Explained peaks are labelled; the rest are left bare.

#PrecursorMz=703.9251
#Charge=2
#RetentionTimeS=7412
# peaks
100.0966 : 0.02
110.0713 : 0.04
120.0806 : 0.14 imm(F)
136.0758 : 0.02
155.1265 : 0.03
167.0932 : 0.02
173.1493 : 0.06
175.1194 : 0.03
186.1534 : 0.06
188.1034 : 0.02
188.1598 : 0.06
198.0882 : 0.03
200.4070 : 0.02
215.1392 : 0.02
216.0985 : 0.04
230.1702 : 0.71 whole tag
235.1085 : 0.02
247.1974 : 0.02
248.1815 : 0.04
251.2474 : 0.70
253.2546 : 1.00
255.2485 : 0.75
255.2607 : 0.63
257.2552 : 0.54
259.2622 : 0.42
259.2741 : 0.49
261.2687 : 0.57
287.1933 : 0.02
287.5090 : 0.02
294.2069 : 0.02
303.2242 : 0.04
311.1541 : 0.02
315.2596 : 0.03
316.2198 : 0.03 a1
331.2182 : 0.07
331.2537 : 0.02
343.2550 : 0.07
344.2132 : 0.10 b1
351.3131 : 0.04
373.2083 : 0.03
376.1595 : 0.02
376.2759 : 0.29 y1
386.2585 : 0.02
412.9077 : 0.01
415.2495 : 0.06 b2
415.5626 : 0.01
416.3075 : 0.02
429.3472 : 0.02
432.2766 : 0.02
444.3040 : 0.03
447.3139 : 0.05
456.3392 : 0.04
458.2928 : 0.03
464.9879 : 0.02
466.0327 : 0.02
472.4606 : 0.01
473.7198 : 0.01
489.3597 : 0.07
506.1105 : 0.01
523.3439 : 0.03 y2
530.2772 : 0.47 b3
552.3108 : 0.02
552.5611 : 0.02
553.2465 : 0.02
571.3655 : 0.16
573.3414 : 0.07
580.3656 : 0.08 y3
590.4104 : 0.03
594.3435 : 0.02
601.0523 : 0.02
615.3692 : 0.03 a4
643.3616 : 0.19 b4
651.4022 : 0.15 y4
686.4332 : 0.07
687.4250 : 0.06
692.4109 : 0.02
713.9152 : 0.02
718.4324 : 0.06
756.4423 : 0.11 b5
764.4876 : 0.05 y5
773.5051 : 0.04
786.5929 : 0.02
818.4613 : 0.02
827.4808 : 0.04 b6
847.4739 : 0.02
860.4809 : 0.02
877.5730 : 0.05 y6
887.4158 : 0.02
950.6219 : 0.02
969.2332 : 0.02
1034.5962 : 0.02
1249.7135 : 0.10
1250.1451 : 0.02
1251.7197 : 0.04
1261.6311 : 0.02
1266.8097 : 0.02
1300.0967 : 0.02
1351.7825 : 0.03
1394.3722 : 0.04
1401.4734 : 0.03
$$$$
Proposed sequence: (tmt)-NADIIAGFK(tmt)
Estimated confidence: 99%
Mods: a TMT 6/10/11-plex tag on the N-terminus and a TMT 6/10/11-plex tag on K9; Formula: C59[13C]8H109N13[15N]2O17; Theoretical neutral mass: 1405.8335 Da; Error: +1.5 ppm; Intensity explained: 25%; Bonds covered: 8 of 8; Precursor neutral mass: 1405.836 Da

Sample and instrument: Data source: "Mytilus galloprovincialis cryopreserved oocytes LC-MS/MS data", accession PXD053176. Sample organism: Mytilus galloprovincialis. Conditions of this sample: material: oocytes; multiplexed conditions: seawater control, DMSO 1.5 M, ethylene glycol 1.5 M, each cryoprotectant with flash freezing or monitored slow freezing; fraction: 6. Protein cleavage by trypsin. Measured on LTQ Orbitrap Elite.